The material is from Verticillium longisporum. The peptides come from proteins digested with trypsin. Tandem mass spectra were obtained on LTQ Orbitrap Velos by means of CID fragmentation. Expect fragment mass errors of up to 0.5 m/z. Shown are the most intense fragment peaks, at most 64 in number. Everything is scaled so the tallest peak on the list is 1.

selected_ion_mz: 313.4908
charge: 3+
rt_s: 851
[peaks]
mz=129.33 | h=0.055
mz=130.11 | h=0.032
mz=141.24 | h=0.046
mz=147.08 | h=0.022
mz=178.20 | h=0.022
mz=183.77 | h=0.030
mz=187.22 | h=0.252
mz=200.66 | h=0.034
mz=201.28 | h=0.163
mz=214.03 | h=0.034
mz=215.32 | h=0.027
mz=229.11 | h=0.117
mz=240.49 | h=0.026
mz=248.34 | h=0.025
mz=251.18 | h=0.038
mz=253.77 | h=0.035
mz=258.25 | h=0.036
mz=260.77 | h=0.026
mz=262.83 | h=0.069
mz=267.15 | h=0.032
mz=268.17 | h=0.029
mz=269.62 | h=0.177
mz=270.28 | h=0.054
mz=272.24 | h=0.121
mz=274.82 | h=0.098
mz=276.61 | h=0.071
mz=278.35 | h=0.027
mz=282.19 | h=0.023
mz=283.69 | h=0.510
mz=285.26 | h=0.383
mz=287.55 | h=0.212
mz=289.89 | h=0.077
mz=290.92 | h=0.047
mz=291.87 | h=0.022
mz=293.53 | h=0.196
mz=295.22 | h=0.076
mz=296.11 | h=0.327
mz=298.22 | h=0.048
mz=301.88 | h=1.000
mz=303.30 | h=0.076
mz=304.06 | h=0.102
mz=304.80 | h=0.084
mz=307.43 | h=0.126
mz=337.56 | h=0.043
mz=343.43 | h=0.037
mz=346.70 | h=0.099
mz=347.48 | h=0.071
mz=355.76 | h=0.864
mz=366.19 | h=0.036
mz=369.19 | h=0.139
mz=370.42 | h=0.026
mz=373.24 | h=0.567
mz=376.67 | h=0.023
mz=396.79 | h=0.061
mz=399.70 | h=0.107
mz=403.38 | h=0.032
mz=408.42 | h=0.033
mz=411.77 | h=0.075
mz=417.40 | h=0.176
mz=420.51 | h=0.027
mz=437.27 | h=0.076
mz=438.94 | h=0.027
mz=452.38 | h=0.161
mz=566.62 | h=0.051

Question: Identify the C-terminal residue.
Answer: K = lysine.

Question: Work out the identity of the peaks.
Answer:
147.08 y1
373.24 y3
187.22 y3^2
287.55 y5^2
355.76 y6^2
229.11 b2
366.19 b3
437.27 b4
283.69 b5^2
346.70 y6-H2O^2
274.82 b5-H2O^2

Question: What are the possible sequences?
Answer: DIHAEPEK [0.99]

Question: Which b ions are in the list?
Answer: b2, b3, b4 and b5.

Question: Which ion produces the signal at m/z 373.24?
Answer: The annotation at m/z 373.24 is y3, which stands for the last 3 residues (PEK), charge 1+.

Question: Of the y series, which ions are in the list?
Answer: y1, y3, y5 and y6.